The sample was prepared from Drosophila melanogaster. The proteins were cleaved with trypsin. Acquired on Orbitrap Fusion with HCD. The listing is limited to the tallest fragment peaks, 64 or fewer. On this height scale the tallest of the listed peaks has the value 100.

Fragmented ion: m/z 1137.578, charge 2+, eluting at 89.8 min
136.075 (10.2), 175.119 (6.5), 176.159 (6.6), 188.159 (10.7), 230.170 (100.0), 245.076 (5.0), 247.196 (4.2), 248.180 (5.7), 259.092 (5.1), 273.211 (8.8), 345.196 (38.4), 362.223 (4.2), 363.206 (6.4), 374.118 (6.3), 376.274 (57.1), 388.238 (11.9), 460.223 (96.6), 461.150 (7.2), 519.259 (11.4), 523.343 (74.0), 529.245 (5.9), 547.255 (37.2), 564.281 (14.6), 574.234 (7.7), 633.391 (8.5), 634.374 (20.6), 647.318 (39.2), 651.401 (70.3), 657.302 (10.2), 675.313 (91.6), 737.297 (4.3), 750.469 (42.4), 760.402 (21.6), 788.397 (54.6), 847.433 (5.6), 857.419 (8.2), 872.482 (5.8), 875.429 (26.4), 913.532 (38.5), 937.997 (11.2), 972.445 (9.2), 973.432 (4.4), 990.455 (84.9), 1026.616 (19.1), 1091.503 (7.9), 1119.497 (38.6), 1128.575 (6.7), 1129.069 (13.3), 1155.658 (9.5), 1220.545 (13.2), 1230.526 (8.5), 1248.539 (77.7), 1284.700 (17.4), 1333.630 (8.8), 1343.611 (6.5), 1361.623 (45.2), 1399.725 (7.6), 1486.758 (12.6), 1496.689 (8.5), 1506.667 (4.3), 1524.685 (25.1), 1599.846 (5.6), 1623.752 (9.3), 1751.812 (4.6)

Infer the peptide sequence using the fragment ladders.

A precursor at m/z 1137.578 with charge 2+ means a neutral mass of 2273.141 Da.

y ions read from the C-terminal end; the starting point is water plus a proton (19.018):
y1 376.274: +357.256 = K(+229.16)
y2 523.343: +147.069 = F
y3 651.401: +128.058 = Q
y4 750.469: +99.068 = V
y5 913.532: +163.063 = Y
y6 1026.616: +113.084 = L/I
y7 1155.658: +129.042 = E
y8 1284.700: +129.042 = E
y9 1399.725: +115.025 = D
y10 1486.758: +87.033 = S
y11 1599.846: +113.088 = L/I
Subtracting the last y ion from MH+: 674.30 = residues not identified by this step

b-ion ladder, read starting at the N-terminus, from a single proton (1.007):
b1 345.196: +344.189 = D with the terminal +229.16
b2 460.223: +115.027 = D
b3 547.255: +87.032 = S
b4 675.313: +128.058 = Q
b5 788.397: +113.084 = L/I
b6 875.429: +87.032 = S
b7 990.455: +115.026 = D
b8 1119.497: +129.042 = E
b9 1248.539: +129.042 = E
b10 1361.623: +113.084 = L/I
b11 1524.685: +163.062 = Y
b12 1623.752: +99.067 = V
b13 1751.812: +128.060 = Q
Delta (MH+ - H2O - last b): 504.33 = perhaps F + K(+229.16) (order unknown)

The match is [TMT6plex]-DDSQLSDEELYVQFK[TMT6plex] (calculated mass 2273.147 Da). The steps do not tell L from I, so the letters chosen there are not shown by the ladders.

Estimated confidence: 0.99
Identified fragments: 376.274 (y1) | 523.343 (y2) | 651.401 (y3) | 750.469 (y4) | 913.532 (y5) | 1026.616 (y6) | 1155.658 (y7) | 1284.700 (y8) | 1399.725 (y9) | 1486.758 (y10) | 1599.846 (y11) | 345.196 (b1) | 460.223 (b2) | 547.255 (b3) | 675.313 (b4) | 788.397 (b5) | 875.429 (b6) | 990.455 (b7) | 1119.497 (b8) | 1248.539 (b9) | 1361.623 (b10) | 1524.685 (b11) | 1623.752 (b12) | 1751.812 (b13) | 633.391 (y3-H2O) | 634.374 (y3-NH3) | 529.245 (b3-H2O) | 657.302 (b4-H2O) | 857.419 (b6-H2O) | 972.445 (b7-H2O) | 973.432 (b7-NH3) | 1230.526 (b9-H2O) | 1343.611 (b10-H2O) | 1506.667 (b11-H2O) | 519.259 (a3) | 647.318 (a4) | 760.402 (a5) | 847.433 (a6) | 1091.503 (a8) | 1220.545 (a9) | 1333.630 (a10) | 1496.689 (a11) | 1128.575 (parent-H2O^2+) | 1129.069 (parent-NH3^2+) | 245.076 (internal DE) | 259.092 (internal EE) | 374.118 (internal DEE) | 461.150 (internal SDEE) | 136.075 (imm(Y)) | 230.170 (tag ion)